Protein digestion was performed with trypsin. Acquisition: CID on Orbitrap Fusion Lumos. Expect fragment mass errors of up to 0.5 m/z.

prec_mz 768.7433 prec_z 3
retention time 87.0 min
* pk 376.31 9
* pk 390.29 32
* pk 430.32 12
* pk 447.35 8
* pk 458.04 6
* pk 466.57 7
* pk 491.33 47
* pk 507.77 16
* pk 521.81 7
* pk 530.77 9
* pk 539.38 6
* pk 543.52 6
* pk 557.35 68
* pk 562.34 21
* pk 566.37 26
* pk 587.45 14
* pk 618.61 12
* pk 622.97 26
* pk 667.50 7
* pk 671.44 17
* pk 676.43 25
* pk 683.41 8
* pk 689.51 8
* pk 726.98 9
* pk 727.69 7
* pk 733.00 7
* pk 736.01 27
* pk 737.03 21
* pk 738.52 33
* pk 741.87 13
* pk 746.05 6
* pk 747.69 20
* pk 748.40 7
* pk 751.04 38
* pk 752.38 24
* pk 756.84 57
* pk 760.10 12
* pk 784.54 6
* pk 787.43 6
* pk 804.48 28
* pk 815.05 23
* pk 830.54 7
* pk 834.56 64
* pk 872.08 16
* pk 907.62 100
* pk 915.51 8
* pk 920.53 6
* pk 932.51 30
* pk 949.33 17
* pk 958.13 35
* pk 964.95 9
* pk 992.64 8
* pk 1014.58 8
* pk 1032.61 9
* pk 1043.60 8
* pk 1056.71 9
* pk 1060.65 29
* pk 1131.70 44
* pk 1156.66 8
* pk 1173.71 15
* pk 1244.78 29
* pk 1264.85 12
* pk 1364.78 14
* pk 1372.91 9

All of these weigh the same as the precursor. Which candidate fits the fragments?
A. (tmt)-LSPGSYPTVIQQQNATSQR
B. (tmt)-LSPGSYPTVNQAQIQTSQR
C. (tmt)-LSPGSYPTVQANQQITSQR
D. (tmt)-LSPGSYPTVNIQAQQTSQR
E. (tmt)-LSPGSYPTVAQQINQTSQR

Choose A, (tmt)-LSPGSYPTVIQQQNATSQR.

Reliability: secure
What each peak is: 390.29 y_3, 491.33 y_4, 562.34 y_5, 676.43 y_6, 804.48 y_7, 932.51 y_8, 1060.65 y_9, 530.77 y_9^2+, 1173.71 y_10, 587.45 y_10^2+, 736.01 y_13^2+, 430.32 b_2, 671.44 b_5, 834.56 b_6, 1032.61 b_8, 1131.70 b_9, 1244.78 b_10, 622.97 b_10^2+, 1372.91 b_11, 751.04 b_12^2+, 815.05 b_13^2+, 872.08 b_14^2+, 907.62 b_15^2+, 958.13 b_16^2+, 787.43 y_7-NH3, 915.51 y_8-NH3, 1043.60 y_9-NH3, 521.81 y_9-H2O^2+, 1156.66 y_10-NH3, 726.98 y_13-H2O^2+, 1014.58 b_8-H2O, 557.35 b_9-H2O^2+, 992.64 b_17-H2O^2+, 1056.71 b_18-H2O^2+, 566.37 b_4-H2O or b_9^2+